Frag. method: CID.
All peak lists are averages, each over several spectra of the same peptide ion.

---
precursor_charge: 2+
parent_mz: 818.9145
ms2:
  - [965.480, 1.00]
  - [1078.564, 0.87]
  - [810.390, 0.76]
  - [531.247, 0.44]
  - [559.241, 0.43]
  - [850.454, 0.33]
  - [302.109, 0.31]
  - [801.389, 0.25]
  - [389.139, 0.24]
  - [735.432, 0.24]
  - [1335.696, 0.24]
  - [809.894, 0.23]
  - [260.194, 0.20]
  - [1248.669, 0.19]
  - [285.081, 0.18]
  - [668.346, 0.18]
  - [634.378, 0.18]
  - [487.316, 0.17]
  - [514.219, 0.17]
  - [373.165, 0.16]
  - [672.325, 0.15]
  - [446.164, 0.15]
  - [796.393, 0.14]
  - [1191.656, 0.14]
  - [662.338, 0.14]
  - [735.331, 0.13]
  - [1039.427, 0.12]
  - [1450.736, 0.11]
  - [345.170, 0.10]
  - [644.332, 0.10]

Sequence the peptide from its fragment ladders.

The precursor appears at m/z 818.9145 with charge 2+; its neutral mass is 1635.814 Da.

y ions, from the C-terminus, starting at water plus a proton (19.018):
y2 260.194: +241.176 = maybe K + L/I; order not shown
y4 487.316: +227.122 = maybe A + R, or L/I + N, or Q + V; order not shown
y5 634.378: +147.062 = F
y6 735.432: +101.054 = T
y7 850.454: +115.022 = D
y8 965.480: +115.026 = D
y9 1078.564: +113.084 = L/I
y10 1191.656: +113.092 = L/I
y11 1248.669: +57.013 = G
y12 1335.696: +87.027 = S
y13 1450.736: +115.040 = D
Whole peptide (MH+) minus the last y ion: 186.09 = W

The b series goes from the N-terminus, and its starting value is a proton (1.007):
b2 302.109: +301.102 = maybe D + W; order not shown
b3 389.139: +87.030 = S
b4 446.164: +57.025 = G
b5 559.241: +113.077 = L/I
b6 672.325: +113.084 = L/I

From these steps alone: WDSGLLDDTF<gap 227.122><gap 241.176>. L is written for L/I.

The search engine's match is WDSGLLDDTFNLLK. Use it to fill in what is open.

NL accounts for the 227.122 gap (calc. 227.127).
LK accounts for the 241.176 gap (calc. 241.179).
The peptide's calculated mass is 1635.814 Da.

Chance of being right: 0.99
Fragment annotation: 965.480 -> y8, 1078.564 -> y9, 810.390 -> p-NH3^2+, 531.247 -> a5, 559.241 -> b5, 850.454 -> y7, 302.109 -> b2, 389.139 -> b3, 735.432 -> y6, 1335.696 -> y12, 809.894 -> p-H2O^2+, 260.194 -> y2, 1248.669 -> y11, 668.346 -> y12^2+, 634.378 -> y5, 487.316 -> y4, 373.165 -> internal DSGL, 672.325 -> b6, 446.164 -> b4, 1191.656 -> y10, 1450.736 -> y13, 644.332 -> a6